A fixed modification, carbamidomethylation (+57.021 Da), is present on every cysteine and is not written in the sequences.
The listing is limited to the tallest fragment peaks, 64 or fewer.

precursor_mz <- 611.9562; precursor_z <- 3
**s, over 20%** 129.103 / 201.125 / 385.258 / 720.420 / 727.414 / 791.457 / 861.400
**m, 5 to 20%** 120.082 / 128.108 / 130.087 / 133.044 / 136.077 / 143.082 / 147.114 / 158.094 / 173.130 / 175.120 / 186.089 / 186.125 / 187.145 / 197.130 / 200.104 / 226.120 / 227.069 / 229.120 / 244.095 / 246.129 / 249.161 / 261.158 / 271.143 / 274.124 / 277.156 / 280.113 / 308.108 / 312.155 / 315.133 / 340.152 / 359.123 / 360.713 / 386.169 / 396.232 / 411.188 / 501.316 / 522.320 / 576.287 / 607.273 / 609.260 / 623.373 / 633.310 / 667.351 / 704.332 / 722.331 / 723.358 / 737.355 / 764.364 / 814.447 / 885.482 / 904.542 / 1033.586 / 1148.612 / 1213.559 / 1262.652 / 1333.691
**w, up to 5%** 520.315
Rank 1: VTCFISQHPMGPSMNK
Posterior probability: 0.99
Formula: C78H124N22O23S3; Calculated mass: 1832.8372 Da; Mass error: +5.2 ppm; Bond coverage: 9 of 15; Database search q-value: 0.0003
Ion assignments:
* 147.114 = y1 +K
* 261.158 = y2 +N
* 576.287 = y5 +PSM
* 633.310 = y6 +G
* 764.364 = y7 +M
* 861.400 = y8 +P
* 1213.559 = y11 +SQH
* 607.273 = y11++
* 737.355 = y13++ +FI
* 201.125 = b2 +VT
* 129.103 = y1-H2O
* 130.087 = y1-NH3
* 173.130 = a2
* 120.082 = F immonium
* 133.044 = C(cam) immonium

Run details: This one is from Arabidopsis thaliana. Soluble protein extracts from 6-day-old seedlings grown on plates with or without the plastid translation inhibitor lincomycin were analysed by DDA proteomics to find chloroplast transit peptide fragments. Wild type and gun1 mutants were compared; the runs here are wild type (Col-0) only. Sample details: strain: Col-0; genotype: wild type; material: seedlings (cotyledons); treatment: lincomycin; time: 6 days after sowing; extract: soluble protein fraction. Cleaved with trypsin. The instrument in this experiment was Q Exactive.